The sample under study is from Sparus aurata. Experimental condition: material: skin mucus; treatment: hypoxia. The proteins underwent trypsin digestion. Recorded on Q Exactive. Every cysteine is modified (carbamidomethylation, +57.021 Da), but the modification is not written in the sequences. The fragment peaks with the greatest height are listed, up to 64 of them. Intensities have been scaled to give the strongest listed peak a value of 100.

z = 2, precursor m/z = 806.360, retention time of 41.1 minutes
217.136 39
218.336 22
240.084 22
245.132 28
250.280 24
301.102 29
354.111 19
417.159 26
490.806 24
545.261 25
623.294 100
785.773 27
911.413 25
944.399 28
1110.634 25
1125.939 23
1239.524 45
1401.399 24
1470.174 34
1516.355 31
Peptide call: MLQPCGPPADKPDDA (good)
Chemical formula: C67H106N18O24S2 | Theoretical neutral mass: 1610.7069 Da | Matched intensity: 26% | Bond coverage: 4 of 14 | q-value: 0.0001 | Observed mass: 1610.705 Da
Ion assignments:
y4 417.159
y5 545.261
y12 1239.524
b2 245.132
a2 217.136